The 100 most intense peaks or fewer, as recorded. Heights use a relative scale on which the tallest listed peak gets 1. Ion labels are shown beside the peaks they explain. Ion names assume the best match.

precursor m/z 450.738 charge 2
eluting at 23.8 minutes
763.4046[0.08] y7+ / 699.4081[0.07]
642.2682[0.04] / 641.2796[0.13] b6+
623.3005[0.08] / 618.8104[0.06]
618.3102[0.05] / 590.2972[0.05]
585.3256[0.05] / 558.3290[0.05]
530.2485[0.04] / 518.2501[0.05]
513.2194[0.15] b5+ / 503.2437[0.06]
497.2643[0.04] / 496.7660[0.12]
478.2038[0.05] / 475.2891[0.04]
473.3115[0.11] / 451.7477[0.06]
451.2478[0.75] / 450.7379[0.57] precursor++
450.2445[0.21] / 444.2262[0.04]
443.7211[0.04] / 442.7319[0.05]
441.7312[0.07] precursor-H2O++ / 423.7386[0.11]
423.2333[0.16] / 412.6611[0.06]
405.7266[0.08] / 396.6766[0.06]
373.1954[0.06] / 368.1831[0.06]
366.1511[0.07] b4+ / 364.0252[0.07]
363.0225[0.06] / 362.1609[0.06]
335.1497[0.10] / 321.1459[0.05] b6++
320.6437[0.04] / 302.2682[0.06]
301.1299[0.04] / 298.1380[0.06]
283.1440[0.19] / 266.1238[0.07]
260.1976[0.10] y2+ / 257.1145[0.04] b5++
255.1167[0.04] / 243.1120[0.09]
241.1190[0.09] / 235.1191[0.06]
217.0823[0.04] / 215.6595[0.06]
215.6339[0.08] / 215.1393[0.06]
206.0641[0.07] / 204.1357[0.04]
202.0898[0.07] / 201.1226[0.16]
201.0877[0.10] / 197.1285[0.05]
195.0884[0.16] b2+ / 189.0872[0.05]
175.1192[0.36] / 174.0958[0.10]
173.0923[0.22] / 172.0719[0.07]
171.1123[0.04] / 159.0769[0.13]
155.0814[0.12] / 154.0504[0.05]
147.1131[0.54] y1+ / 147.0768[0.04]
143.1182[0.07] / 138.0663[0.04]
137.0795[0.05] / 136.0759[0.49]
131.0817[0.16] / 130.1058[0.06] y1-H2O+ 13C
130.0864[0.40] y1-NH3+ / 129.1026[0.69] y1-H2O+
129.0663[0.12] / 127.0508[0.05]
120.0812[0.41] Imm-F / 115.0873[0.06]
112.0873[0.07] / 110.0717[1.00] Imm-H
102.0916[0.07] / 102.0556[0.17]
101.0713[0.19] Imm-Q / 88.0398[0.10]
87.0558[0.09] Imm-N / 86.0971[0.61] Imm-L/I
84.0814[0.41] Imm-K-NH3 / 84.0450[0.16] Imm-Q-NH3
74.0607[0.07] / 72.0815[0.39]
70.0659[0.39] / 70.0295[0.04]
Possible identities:
1) HGNGFQIK (prob. 0.99)
Molecular formula: C40H61N13O11
Theoretical neutral mass: 899.4613 Da
Intensity explained: 43%
Protein: peptidylprolyl isomerase (Esi_0091_0062, D7G8Q7)
Position in protein: 178-185

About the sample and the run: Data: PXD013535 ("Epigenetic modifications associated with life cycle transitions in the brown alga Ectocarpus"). The sample analysed here came from Ectocarpus siliculosus. Conditions of this sample: strain: Ec32; material: histones from isolated nuclei; extract: acid-extracted histones, SDS-PAGE gel band, protease digest. Proteolysis: trypsin. Precursors were fragmented using HCD; instrument: Q Exactive HF-X.